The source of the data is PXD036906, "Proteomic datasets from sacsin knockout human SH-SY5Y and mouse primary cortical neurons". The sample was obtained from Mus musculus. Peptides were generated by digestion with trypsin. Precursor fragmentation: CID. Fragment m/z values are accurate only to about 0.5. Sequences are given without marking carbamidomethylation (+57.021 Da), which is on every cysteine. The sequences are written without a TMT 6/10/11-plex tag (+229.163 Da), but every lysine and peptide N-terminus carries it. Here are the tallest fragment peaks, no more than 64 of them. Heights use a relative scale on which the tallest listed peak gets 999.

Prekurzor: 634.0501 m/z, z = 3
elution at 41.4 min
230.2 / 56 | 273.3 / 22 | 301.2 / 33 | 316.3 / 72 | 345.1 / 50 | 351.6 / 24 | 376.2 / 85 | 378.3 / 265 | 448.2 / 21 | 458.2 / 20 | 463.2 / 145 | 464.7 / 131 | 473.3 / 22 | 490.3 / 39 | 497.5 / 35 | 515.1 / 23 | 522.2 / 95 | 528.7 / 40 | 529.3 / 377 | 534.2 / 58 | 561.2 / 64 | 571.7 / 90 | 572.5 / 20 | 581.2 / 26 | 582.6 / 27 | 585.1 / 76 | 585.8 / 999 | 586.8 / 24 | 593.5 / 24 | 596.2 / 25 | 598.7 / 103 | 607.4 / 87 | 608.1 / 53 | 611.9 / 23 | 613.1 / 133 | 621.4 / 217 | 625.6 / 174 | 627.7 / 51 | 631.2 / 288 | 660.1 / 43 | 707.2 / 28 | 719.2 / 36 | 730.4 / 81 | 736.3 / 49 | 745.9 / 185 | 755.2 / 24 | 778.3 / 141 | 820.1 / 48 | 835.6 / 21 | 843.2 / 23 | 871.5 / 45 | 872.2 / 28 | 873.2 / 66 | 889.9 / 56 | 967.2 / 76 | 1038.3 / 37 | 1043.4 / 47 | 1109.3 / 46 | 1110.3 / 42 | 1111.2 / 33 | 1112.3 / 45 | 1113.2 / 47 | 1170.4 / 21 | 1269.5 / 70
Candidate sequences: {"DKPEEIVPASK": 0.99}
PTMs: only the fixed ones; Formula: C77[13C]12H149N16[15N]3O25; Theoretical neutral mass: 1899.1286 Da; Bonds covered: 9 of 10; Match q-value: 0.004; Protein's organism: Mus musculus; Precursor neutral mass: 1899.128 Da
Fragment assignments:
230.2 / 56 [?] | 273.3 / 22 [?] | 301.2 / 33 [?] | 316.3 / 72 [?] | 345.1 / 50 [b(1)] | 351.6 / 24 [b(2)++] | 376.2 / 85 [y(1)] | 378.3 / 265 [?] | 448.2 / 21 [?] | 458.2 / 20 [?] | 463.2 / 145 [y(2)] | 464.7 / 131 [b(4)++] | 473.3 / 22 [?] | 490.3 / 39 [?] | 497.5 / 35 [?] | 515.1 / 23 [?] | 522.2 / 95 [?] | 528.7 / 40 [?] | 529.3 / 377 [b(5)++] | 534.2 / 58 [y(3)] | 561.2 / 64 [?] | 571.7 / 90 [?] | 572.5 / 20 [?] | 581.2 / 26 [?] | 582.6 / 27 [?] | 585.1 / 76 [?] | 585.8 / 999 [b(6)++] | 586.8 / 24 [?] | 593.5 / 24 [?] | 596.2 / 25 [?] | 598.7 / 103 [?] | 607.4 / 87 [?] | 608.1 / 53 [?] | 611.9 / 23 [?] | 613.1 / 133 [?] | 621.4 / 217 [?] | 625.6 / 174 [?] | 627.7 / 51 [?] | 631.2 / 288 [y(4)] | 660.1 / 43 [?] | 707.2 / 28 [?] | 719.2 / 36 [?] | 730.4 / 81 [y(5)] | 736.3 / 49 [?] | 745.9 / 185 [?] | 755.2 / 24 [?] | 778.3 / 141 [y(10)++] | 820.1 / 48 [?] | 835.6 / 21 [?] | 843.2 / 23 [?] | 871.5 / 45 [?] | 872.2 / 28 [?] | 873.2 / 66 [?] | 889.9 / 56 [?] | 967.2 / 76 [?] | 1038.3 / 37 [?] | 1043.4 / 47 [?] | 1109.3 / 46 [?] | 1110.3 / 42 [?] | 1111.2 / 33 [?] | 1112.3 / 45 [?] | 1113.2 / 47 [?] | 1170.4 / 21 [?] | 1269.5 / 70 [?]